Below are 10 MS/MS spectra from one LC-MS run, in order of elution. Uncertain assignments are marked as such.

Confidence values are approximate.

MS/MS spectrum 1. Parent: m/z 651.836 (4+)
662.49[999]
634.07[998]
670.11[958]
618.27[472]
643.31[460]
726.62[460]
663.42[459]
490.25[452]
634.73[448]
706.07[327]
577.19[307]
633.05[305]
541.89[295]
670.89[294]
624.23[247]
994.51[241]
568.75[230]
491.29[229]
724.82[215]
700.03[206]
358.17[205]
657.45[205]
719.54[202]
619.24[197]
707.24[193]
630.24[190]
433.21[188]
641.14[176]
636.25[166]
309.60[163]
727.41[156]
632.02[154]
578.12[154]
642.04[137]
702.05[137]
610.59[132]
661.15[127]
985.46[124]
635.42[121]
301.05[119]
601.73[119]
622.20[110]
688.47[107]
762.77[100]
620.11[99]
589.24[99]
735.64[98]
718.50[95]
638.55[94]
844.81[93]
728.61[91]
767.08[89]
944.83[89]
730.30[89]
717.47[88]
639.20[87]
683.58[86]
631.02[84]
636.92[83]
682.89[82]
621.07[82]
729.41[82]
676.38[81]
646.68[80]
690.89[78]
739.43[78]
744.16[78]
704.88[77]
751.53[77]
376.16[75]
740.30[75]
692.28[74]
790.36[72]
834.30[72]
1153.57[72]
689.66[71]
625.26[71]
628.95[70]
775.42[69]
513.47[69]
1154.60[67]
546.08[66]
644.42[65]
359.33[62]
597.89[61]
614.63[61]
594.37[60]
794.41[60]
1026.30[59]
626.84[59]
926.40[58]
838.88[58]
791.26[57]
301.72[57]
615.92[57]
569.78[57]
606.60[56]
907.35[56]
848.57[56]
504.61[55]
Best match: [+229.1629]-GAP[+15.9949]GPDGNNGAQGPP[+15.9949]GPQGVQGGK[+229.1629]
Conf.: low
Alternatives: [+229.1629]-GAP[+15.9949]GPDGNNGAQGPPGP[+15.9949]QGVQGGK[+229.1629] - very low
These differ only in where the modification sits.
Matched peaks (top candidate): {"y1": 376.16, "y2": 433.21, "y3": 490.25, "y4": 618.27, "y5": 717.47, "y11++": 634.07, "y12++": 662.49, "y13++": 726.62, "y15++": 790.36, "b2": 358.17, "b11": 1153.57, "b13++": 670.11, "b14++": 718.50, "b2 isotope": 359.33, "y4 isotope": 619.24}

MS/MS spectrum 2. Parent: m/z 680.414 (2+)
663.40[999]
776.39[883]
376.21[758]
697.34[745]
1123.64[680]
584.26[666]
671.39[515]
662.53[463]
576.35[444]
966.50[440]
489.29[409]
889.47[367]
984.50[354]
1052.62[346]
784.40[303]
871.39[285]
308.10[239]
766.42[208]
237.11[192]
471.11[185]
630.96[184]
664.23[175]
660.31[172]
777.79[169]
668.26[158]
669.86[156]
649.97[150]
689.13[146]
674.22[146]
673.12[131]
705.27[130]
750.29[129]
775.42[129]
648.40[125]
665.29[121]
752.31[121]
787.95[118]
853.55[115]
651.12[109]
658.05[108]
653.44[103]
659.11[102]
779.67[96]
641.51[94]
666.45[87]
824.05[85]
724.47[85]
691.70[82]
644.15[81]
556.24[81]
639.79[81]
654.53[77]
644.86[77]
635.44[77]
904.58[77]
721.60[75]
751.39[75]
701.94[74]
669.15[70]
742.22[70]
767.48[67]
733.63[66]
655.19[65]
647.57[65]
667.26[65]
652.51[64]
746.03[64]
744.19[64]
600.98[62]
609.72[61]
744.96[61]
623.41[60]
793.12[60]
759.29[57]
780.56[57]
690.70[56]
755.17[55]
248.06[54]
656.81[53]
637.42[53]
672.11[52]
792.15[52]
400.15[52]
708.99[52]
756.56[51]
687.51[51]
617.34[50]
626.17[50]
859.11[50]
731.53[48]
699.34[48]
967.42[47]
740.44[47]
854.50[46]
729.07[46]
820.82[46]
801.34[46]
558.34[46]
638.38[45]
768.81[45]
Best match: VHAYIISSLK[+229.1629]
Conf.: very high
Matched peaks: {"y1": 376.21, "y2": 489.29, "y3": 576.35, "y4": 663.40, "y5": 776.39, "y6": 889.47, "y7": 1052.62, "y8": 1123.64, "y9++": 630.96, "b2": 237.11, "b3": 308.10, "b4": 471.11, "b5": 584.26, "b6": 697.34, "b7": 784.40, "b8": 871.39, "b9": 984.50, "y3-H2O": 558.34, "b7-H2O": 766.42, "b9-H2O": 966.50, "a5": 556.24, "precursor-H2O++": 671.39, "y4 isotope": 664.23, "b7-H2O isotope": 767.48, "b9-H2O isotope": 967.42}

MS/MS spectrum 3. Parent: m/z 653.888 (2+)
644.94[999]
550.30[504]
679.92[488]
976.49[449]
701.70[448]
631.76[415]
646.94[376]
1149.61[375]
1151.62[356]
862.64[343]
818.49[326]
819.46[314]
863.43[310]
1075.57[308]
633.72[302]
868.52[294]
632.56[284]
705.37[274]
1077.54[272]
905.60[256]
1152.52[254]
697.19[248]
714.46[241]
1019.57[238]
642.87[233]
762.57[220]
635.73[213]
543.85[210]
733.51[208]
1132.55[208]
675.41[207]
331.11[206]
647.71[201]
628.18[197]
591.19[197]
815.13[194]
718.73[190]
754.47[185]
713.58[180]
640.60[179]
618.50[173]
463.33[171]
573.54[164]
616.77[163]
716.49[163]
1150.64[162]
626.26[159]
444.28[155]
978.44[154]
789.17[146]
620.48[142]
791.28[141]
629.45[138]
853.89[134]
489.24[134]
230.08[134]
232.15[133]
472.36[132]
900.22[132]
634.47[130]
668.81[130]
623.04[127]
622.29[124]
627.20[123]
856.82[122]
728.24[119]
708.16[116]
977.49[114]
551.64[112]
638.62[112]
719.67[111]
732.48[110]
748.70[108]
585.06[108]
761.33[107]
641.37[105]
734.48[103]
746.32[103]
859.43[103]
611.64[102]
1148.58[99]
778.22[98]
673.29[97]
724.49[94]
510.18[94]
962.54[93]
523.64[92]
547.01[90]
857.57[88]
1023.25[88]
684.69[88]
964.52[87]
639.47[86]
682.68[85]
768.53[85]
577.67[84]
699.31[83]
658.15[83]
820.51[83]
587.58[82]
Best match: QTDVFARLK[+229.1629]
Conf.: low
Matched peaks: {"y2": 489.24, "y4": 716.49, "y5": 863.43, "y6": 962.54, "y7": 1077.54, "b2": 230.08, "b5": 591.19, "b7": 818.49, "precursor-H2O++": 644.94}

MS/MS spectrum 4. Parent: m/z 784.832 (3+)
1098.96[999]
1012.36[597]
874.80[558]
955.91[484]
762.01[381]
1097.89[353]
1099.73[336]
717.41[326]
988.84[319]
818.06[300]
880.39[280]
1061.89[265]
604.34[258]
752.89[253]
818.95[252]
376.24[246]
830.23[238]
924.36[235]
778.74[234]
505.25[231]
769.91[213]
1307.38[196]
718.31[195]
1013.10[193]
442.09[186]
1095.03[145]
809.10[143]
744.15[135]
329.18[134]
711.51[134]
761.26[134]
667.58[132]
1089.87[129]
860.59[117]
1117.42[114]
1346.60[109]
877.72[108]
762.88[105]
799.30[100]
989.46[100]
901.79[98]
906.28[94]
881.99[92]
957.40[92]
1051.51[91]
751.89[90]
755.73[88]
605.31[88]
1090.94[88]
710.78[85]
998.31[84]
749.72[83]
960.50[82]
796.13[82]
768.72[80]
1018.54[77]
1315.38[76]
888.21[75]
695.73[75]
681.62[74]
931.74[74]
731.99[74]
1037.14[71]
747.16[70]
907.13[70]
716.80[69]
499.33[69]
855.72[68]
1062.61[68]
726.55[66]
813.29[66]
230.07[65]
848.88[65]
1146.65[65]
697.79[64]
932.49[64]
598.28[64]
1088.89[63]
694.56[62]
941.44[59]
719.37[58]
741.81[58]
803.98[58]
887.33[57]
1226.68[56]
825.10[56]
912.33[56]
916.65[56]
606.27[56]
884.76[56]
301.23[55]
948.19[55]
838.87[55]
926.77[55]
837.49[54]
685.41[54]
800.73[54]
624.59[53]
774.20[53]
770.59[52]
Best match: [+229.1629]-VLGVQRPLLQSTIIVEK[+229.1629] with an M+1 precursor
Conf.: high
Matched peaks: {"y1": 376.24, "y2": 505.25, "y3": 604.34, "y4": 717.41, "y7": 1018.54, "y8": 1146.65, "y13++": 877.72, "y15++": 955.91, "y16++": 1012.36, "b1": 329.18, "b3": 499.33, "b4": 598.28, "b10++": 667.58, "b11++": 710.78, "b13++": 818.06, "b14++": 874.80, "b15++": 924.36, "b16++": 988.84, "b13-H2O++": 809.10, "a1": 301.23, "b12-NH3++ or b12-H2O++": 752.89, "precursor-H2O+++": 778.74, "y3 isotope": 605.31, "y4 isotope": 718.31}

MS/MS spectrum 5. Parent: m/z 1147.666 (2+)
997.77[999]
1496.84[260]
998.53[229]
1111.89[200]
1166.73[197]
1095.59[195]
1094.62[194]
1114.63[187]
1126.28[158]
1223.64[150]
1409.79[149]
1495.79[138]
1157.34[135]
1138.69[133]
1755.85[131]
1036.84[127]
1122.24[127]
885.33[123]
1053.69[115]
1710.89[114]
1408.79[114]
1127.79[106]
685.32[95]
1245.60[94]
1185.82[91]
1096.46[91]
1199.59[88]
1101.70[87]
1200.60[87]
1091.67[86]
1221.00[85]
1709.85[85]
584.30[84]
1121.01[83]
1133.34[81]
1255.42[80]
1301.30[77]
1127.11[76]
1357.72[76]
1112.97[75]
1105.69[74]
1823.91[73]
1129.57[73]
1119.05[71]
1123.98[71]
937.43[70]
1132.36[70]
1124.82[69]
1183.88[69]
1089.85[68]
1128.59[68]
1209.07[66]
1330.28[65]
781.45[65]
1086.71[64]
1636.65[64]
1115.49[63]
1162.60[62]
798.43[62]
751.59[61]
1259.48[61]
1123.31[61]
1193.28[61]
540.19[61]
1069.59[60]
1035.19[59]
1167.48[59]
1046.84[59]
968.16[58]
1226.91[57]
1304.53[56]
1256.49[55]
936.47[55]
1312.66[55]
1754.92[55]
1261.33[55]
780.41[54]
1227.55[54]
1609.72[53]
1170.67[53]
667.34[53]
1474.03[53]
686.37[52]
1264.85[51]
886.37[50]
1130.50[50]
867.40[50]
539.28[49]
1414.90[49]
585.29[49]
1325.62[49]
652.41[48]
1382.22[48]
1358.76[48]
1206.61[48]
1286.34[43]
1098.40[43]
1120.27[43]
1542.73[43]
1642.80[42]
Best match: [+229.1629]-QILTLSWQGTGQ[+0.9840]VIYK[+229.1629]
Conf.: moderate
Alternatives: [+229.1629]-QILTLSWQ[+0.9840]GTGQVIYK[+229.1629] - very low
These differ only in where the modification sits.
Matched peaks (top candidate): {"y2": 539.28, "y3": 652.41, "y4": 751.59, "y6": 937.43, "y8": 1095.59, "y9": 1223.64, "y10": 1409.79, "y11": 1496.84, "y12": 1609.72, "y13": 1710.89, "y14": 1823.91, "b3": 584.30, "b4": 685.32, "b5": 798.43, "b6": 885.33, "b8": 1199.59, "b10": 1357.72, "b11": 1414.90, "b13": 1642.80, "b14": 1755.85, "y9-NH3": 1206.61, "b4-H2O": 667.34, "b5-H2O": 780.41, "b5-NH3": 781.45, "b6-H2O": 867.40, "b7-H2O": 1053.69, "precursor-H2O++": 1138.69, "b4 isotope": 686.37, "b6 isotope": 886.37, "y8 isotope": 1096.46, "b10 isotope": 1358.76}

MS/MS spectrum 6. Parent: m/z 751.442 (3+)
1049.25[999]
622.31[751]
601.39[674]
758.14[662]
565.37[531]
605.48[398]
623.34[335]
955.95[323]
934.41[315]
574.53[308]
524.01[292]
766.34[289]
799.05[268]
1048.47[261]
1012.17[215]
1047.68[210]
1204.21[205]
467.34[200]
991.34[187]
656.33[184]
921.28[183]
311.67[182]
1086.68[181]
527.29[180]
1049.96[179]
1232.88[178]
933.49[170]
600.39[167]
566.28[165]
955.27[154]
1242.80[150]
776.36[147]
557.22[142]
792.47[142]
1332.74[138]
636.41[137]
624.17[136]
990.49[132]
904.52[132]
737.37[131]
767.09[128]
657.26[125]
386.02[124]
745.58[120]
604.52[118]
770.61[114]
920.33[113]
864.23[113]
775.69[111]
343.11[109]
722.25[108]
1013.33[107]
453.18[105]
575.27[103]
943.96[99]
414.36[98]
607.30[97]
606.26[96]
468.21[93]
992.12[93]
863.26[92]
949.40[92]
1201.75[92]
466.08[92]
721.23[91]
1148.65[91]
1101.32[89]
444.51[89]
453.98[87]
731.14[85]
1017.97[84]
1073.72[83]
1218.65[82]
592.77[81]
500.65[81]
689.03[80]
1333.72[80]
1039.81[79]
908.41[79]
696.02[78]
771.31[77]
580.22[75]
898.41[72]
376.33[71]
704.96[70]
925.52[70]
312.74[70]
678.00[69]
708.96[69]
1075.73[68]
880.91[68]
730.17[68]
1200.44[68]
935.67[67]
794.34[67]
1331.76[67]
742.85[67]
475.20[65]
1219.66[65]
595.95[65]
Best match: [+229.1629]-LALEN[+0.9840]YITALQAVPPRPR
Conf.: low
Alternatives: [+229.1629]-LALENYITALQ[+0.9840]AVPPRPR - very low; [+229.1629]-LALENYITALQAVPPRPR with an M+1 precursor - very low
Matched peaks (top candidate): {"y5": 622.31, "y5++": 311.67, "y6": 721.23, "y7": 792.47, "y14++": 799.05, "y17++": 955.95, "b1": 343.11, "b3": 527.29, "b4": 656.33, "b5": 771.31, "b6": 934.41, "b8": 1148.65, "b10": 1332.74, "b11++": 731.14, "b12++": 766.34, "b17++": 1039.81, "b9-H2O++": 601.39, "y8 or y16++": 920.33, "precursor-H2O+++": 745.58, "y5 isotope": 623.34, "b10 isotope": 1333.72}

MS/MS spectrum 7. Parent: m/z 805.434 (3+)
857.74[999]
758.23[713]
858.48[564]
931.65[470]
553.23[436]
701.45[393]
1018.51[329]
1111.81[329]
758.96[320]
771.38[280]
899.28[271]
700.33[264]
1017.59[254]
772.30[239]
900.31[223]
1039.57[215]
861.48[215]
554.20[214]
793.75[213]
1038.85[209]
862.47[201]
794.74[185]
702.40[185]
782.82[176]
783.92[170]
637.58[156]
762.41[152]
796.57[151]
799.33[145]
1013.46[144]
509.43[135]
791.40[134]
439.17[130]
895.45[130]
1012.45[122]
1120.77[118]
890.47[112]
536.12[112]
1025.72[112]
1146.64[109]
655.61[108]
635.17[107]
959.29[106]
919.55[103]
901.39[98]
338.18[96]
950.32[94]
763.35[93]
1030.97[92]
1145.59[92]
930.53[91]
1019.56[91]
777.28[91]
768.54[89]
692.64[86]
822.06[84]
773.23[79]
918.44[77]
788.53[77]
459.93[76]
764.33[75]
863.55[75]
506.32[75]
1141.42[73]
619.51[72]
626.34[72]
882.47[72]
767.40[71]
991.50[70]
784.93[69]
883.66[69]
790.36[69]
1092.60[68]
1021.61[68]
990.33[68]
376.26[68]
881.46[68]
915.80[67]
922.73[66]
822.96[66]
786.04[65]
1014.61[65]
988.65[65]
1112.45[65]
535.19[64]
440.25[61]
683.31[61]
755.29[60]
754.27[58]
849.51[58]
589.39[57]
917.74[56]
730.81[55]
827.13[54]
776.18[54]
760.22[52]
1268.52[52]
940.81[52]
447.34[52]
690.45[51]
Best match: [+229.1629]-FANSLVGVQQQLQAFNTYR with an M+1 precursor
Conf.: low
Alternatives: [+229.1629]-FANSLVGVQQQ[+0.9840]LQAFNTYR - very low; [+229.1629]-FANSLVGVQ[+0.9840]QQLQAFNTYR - very low; [+229.1629]-FANSLVGVQQQLQ[+0.9840]AFNTYR - very low
Matched peaks (top candidate): {"y2": 338.18, "y3": 439.17, "y4": 553.23, "y5": 700.33, "y6": 771.38, "y7": 899.28, "y8": 1012.45, "y10": 1268.52, "b5": 762.41, "b6": 861.48, "b7": 918.44, "b8": 1017.59, "b9": 1145.59, "b10++": 637.58, "b11++": 701.45, "b12++": 758.23, "b13++": 822.06, "b14++": 857.74, "b17++": 1038.85, "y5-NH3": 683.31, "y7-H2O": 881.46, "a7": 890.47, "precursor-H2O+++": 799.33, "y4 isotope": 554.20, "b5 isotope": 763.35}

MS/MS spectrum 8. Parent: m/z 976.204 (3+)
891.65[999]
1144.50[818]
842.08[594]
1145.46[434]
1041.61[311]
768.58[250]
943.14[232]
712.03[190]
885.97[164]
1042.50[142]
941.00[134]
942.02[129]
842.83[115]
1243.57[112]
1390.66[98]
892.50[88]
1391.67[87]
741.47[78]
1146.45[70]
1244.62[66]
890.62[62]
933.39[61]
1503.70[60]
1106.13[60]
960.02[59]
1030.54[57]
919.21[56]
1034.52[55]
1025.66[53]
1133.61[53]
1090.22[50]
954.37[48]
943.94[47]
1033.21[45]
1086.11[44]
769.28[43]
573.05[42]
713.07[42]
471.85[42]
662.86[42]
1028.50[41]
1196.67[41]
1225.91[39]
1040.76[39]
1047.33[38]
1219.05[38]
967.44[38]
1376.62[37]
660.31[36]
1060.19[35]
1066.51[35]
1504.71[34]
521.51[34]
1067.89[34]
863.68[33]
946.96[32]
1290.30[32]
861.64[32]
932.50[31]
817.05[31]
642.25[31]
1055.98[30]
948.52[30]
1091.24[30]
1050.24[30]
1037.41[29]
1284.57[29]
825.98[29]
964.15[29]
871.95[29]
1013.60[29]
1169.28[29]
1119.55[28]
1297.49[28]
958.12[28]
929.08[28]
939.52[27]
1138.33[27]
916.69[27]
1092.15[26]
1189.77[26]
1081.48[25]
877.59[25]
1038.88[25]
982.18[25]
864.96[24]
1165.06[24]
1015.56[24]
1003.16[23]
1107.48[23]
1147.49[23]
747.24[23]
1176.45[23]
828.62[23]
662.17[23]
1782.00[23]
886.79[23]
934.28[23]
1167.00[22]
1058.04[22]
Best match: [+229.1629]-LFTHTIVPGQVLFVPDANSPSSTLR with an M+1 precursor
Conf.: high
Matched peaks: {"y6": 660.31, "y9": 932.50, "y11": 1144.50, "y12": 1243.57, "y13": 1390.66, "y14": 1503.70, "y18++": 943.14, "b7": 1041.61, "b11++": 712.03, "b12++": 768.58, "b13++": 842.08, "b14": 1782.00, "b14++": 891.65, "b19++": 1133.61, "b7 isotope": 1042.50, "y11 isotope": 1145.46, "y12 isotope": 1244.62, "y13 isotope": 1391.67, "y14 isotope": 1504.71}

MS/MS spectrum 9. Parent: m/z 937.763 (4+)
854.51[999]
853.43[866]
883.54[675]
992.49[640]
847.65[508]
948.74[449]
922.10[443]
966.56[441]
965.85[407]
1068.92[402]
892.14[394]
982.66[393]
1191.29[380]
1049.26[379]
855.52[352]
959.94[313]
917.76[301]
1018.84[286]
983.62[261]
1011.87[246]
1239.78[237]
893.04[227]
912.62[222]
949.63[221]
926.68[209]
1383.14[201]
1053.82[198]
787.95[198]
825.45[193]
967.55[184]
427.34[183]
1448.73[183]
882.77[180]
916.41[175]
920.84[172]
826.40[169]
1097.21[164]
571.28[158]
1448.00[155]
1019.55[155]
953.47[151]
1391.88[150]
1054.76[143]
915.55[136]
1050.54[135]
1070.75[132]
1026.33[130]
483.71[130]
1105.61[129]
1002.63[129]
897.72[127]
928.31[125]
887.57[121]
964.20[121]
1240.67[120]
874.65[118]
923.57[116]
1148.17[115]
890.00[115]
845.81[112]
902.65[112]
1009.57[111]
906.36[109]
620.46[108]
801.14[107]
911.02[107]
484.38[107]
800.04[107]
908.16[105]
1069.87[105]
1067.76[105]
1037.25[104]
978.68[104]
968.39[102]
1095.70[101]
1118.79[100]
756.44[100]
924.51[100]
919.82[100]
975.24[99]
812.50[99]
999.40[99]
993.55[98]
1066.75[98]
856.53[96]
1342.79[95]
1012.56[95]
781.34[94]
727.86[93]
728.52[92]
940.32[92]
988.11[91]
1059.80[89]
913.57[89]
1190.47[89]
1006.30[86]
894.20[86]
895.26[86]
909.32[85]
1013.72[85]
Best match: [+229.1629]-AQAALQAVSAVQSGSLALSGGPSNEGTVLPGQSPVLR with an M+1 precursor
Conf.: high
Matched peaks: {"y4": 484.38, "y7": 756.44, "y8": 853.43, "y9": 966.56, "y17++": 854.51, "y19++": 926.68, "y21++": 1018.84, "y23++": 1118.79, "b6": 812.50, "b7": 883.54, "b8": 982.66, "b11": 1239.78, "b17++": 892.14, "b18++": 948.74, "b19++": 992.49, "b21++": 1049.26, "b29++": 1448.00, "y5 or b4": 571.28, "y9 isotope": 967.55, "b8 isotope": 983.62, "b11 isotope": 1240.67}

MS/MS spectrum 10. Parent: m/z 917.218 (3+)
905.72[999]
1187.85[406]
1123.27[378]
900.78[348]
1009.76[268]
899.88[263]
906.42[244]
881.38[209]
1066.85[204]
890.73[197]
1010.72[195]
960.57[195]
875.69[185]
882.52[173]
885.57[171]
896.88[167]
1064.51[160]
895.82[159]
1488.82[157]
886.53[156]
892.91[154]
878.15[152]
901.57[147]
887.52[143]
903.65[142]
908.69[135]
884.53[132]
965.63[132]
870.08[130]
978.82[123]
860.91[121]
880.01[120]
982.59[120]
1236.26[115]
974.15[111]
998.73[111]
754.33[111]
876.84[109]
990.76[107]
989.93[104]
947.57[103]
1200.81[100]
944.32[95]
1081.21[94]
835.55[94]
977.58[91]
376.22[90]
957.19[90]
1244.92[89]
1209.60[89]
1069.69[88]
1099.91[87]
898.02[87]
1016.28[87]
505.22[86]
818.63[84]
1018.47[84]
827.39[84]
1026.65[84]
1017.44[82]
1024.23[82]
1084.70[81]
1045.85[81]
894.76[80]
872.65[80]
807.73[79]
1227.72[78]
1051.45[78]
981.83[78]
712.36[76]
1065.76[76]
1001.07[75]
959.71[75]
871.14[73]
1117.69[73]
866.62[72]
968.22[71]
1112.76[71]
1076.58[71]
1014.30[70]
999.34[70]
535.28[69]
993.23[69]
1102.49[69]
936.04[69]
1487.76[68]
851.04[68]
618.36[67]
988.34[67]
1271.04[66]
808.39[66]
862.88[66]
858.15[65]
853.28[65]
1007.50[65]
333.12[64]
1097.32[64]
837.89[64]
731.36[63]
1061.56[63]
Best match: [+229.1629]-IISQHQAVIIATQSAQ[+0.9840]VLLEK[+229.1629]
Conf.: very low
Matched peaks: {"y1": 376.22, "y2": 505.22, "y3": 618.36, "y4": 731.36, "y6": 959.71, "y8": 1117.69, "b7": 1007.50, "b14++": 860.91, "b16++": 960.57, "b18++": 1066.85, "b19++": 1123.27, "b20++": 1187.85, "y9-H2O": 1227.72, "b17-H2O++": 1001.07}

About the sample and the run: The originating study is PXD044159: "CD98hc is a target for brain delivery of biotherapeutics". Biological source: Homo sapiens. The proteins underwent trypsin digestion. Instrument = Orbitrap Fusion; fragmentation = CID. Fragment tolerance: 0.5 m/z.